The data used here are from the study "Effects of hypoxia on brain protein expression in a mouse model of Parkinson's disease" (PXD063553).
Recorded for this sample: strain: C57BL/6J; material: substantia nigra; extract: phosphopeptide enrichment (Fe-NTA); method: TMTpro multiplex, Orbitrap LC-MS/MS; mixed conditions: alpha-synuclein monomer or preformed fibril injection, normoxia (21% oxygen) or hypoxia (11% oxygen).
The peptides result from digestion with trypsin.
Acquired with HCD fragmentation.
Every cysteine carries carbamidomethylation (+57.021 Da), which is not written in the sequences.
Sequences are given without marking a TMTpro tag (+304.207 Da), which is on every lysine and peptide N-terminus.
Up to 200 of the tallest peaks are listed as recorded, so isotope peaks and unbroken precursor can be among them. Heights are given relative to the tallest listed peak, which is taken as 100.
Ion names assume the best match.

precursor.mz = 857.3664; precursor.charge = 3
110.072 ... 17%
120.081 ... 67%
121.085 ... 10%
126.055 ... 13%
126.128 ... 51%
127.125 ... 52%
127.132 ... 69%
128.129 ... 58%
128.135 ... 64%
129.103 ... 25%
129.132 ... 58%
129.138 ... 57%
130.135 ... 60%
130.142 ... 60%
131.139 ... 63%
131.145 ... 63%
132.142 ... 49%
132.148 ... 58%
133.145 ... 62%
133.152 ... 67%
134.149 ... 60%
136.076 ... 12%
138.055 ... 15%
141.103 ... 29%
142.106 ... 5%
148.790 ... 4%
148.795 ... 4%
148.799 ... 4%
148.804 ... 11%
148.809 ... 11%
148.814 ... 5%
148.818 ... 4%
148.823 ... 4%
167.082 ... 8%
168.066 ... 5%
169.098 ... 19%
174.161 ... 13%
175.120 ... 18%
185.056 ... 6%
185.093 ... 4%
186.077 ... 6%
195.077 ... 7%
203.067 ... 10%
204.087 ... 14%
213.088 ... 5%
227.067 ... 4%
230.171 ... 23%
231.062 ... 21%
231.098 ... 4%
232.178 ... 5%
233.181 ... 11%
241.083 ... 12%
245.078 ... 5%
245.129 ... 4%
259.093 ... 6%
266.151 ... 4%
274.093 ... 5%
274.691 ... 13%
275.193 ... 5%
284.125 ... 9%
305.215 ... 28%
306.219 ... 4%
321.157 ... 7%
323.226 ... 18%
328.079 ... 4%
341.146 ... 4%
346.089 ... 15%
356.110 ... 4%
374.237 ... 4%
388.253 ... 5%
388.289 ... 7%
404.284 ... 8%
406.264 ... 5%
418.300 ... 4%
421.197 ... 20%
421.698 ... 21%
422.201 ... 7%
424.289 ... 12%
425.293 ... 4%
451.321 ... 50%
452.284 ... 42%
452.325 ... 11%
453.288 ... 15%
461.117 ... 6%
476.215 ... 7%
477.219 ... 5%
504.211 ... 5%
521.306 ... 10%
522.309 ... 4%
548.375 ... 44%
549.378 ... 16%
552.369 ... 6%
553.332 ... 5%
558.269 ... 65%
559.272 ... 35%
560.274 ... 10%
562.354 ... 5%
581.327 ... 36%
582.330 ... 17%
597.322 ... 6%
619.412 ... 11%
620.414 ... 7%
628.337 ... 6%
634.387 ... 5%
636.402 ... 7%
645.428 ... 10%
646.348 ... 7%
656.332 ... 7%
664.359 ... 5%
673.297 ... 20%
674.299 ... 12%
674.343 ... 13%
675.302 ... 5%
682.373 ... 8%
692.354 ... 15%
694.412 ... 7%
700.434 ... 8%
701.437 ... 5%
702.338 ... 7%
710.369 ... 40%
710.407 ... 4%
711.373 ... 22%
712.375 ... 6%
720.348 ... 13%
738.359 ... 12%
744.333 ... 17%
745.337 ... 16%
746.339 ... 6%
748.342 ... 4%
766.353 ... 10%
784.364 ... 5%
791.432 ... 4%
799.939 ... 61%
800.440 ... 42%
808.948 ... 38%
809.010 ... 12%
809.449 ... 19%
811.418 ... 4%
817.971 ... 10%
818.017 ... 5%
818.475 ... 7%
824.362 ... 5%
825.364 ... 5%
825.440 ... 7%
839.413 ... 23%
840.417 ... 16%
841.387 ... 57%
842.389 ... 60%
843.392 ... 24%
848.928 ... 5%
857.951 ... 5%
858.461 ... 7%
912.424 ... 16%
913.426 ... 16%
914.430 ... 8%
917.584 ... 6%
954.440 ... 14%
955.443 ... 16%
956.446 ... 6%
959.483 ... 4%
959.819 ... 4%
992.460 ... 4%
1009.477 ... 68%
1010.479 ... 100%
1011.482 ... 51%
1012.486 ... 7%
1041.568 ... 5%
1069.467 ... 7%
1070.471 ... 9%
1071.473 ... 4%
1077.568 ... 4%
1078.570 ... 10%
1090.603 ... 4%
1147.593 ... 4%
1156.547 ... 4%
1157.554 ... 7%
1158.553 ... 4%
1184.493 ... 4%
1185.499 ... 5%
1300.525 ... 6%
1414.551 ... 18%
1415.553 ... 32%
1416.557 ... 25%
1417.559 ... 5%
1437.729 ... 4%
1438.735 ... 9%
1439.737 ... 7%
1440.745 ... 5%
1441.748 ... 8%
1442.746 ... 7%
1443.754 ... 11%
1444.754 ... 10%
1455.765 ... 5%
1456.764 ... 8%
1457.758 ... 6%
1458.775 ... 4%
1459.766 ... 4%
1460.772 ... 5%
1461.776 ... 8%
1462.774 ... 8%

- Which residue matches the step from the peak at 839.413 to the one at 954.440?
  Measured gap 115.027 versus residue mass 115.027: a match to aspartate (D).

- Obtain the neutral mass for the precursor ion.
  The calculation (m/z − 1.00728) × 3 returns 2569.077 Da.

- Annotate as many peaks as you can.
  175.120 is y1, 558.269 is y4, 673.297 is y5, 744.333 is y6, 841.387 is y7, 421.197 is y7++, 912.424 is y8, 1009.477 is y9, 1156.547 is y10, 452.284 is b1, 581.327 is b2, 710.369 is b3, 839.413 is b4, 954.440 is b5, 1069.467 is b6, 1184.493 is b7, 1414.551 is b9, 321.157 is y2-NH3, 824.362 is y7-NH3, 692.354 is b3-H2O, 424.289 is a1, 553.332 is a2, 682.373 is a3, 811.418 is a4, 266.151 is internal PAP, 284.125 is internal PAD, 341.146 is internal PADG, 346.089 is internal DDD, 461.117 is internal DDDD, 504.211 is internal PADGY, 120.081 is Imm-F, 136.076 is Imm-Y, 305.215 is tag ion, 126.128 is reporter ion, 127.125 is reporter ion, 127.132 is reporter ion, 128.129 is reporter ion, 128.135 is reporter ion, 129.132 is reporter ion, 129.138 is reporter ion, 130.135 is reporter ion, 130.142 is reporter ion, 131.139 is reporter ion, 131.145 is reporter ion, 132.142 is reporter ion, 132.148 is reporter ion, 133.145 is reporter ion, 133.152 is reporter ion, 134.149 is reporter ion, 121.085 is Imm-F isotope, 306.219 is tag ion isotope, 421.698 is y7++ isotope, 422.201 is y7++ 2nd isotope, 425.293 is a1 isotope, 453.288 is b1 isotope, 559.272 is y4 isotope, 560.274 is y4 2nd isotope, 582.330 is b2 isotope, 674.299 is y5 isotope, 675.302 is y5 2nd isotope, 711.373 is b3 isotope, 712.375 is b3 2nd isotope, 825.364 is y7-NH3 isotope, 840.417 is b4 isotope, 842.389 is y7 isotope, 843.392 is y7 2nd isotope, 913.426 is y8 isotope, 914.430 is y8 2nd isotope, 955.443 is b5 isotope, 956.446 is b5 2nd isotope, 1070.471 is b6 isotope, 1071.473 is b6 2nd isotope, 1185.499 is b7 isotope

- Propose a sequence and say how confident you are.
  FEEEDDDDDFPAPADGYYR
Confidence: confident, 99%